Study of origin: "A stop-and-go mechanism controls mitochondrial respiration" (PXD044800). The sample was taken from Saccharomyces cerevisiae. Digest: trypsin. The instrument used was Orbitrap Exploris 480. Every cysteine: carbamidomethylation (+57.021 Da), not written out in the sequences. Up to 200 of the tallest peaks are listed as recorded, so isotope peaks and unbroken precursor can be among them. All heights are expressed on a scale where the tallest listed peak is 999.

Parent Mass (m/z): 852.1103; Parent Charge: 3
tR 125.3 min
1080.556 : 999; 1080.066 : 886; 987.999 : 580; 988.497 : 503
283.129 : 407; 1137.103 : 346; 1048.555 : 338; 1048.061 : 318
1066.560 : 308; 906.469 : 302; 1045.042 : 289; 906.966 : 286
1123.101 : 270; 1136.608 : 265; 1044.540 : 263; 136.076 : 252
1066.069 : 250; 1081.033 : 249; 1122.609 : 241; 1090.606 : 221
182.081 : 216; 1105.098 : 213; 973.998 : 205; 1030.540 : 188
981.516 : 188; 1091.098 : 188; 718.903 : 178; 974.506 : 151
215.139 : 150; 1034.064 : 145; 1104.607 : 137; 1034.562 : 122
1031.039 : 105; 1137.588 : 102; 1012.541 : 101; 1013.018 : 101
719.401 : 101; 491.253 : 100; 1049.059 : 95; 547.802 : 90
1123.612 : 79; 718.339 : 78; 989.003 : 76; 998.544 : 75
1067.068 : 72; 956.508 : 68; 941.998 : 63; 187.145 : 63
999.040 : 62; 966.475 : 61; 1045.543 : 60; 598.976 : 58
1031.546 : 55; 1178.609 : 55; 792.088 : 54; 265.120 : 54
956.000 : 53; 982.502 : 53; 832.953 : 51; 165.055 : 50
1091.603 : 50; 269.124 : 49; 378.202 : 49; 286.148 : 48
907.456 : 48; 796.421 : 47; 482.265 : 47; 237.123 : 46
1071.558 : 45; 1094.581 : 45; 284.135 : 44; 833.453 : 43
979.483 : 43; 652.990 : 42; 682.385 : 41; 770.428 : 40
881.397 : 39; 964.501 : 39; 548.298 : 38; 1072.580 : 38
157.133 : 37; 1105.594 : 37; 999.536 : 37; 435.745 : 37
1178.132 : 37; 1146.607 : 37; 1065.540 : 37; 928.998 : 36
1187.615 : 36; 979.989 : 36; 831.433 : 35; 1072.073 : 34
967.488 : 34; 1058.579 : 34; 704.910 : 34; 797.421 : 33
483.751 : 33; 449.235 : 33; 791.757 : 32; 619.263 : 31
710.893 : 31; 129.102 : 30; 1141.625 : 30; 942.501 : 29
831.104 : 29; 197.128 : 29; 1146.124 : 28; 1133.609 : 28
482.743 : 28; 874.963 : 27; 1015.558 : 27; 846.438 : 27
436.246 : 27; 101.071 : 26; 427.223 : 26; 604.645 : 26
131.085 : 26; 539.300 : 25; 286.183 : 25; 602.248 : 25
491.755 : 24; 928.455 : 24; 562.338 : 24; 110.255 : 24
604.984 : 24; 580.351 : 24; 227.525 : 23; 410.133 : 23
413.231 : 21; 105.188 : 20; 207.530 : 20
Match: ERPVTVNGQIVSRPMM(ox)YLALTY
Probability correct: 90%
Not ruled out: ERPVTVNGQIVSRPM(ox)MYLALTY (10%)
The site of the modification is ambiguous.
Calculated monoisotopic mass: 2553.3084 Da | Precursor error: +0.3 ppm | Share of listed intensity explained: 47% | Bond coverage: 15 of 21 | Protein: Dihydrolipoyllysine-residue succinyltransferase component of 2-oxoglutarate dehydrogenase complex, mitochondrial (KGD2, P19262) | Protein positions: 412-433 | Termini: one end was not made by the enzyme
Fragment annotation (best match):
| m/z | ion |
|---|---|
| 101.07 | imm(Q) |
| 136.08 | imm(Y) |
| 182.08 | y1 |
| 187.15 | LT-CO internal |
| 197.13 | PV internal |
| 215.14 | LT internal |
| 265.12 | y2-H2O |
| 269.12 | b2-NH3 |
| 283.13 | y2 |
| 284.14 | y2 M+1 |
| 286.15 | b2 |
| 378.20 | y3-H2O |
| 427.22 | b8(2+) |
| 449.24 | y4-H2O |
| 482.27 | b4 |
| 482.74 | b9-NH3(2+) |
| 491.25 | b9(2+) |
| 491.76 | b9(2+) M+1 |
| 547.80 | b10(2+) |
| 682.39 | b6 |
| 718.90 | b13(2+) |
| 719.40 | b13(2+) M+1 |
| 796.42 | b7 |
| 797.42 | b7 M+1 |
| 832.95 | b15(2+) |
| 833.45 | b15(2+) M+1 |
| 846.44 | precursor-NH3(3+) |
| 906.47 | b16(2+) |
| 906.97 | b16(2+) M+1 |
| 928.46 | y16-NH3(2+) |
| 964.50 | b9-NH3 |
| 979.48 | b17-NH3(2+) |
| 979.99 | b17-NH3(2+) M+1 |
| 981.52 | b9 |
| 988.00 | b17(2+) |
| 988.50 | b17(2+) M+1 |
| 989.00 | b17(2+) M+2 |
| 1044.54 | b18(2+) |
| 1045.04 | b18(2+) M+1 |
| 1045.54 | b18(2+) M+2 |
| 1071.56 | b19-NH3(2+) |
| 1080.07 | b19(2+) |
| 1094.58 | b10 |
| 1136.61 | b20(2+) |
| 1137.10 | b20(2+) M+1 |
| 1178.13 | b21-H2O(2+) |
| 1178.61 | b21-NH3(2+) |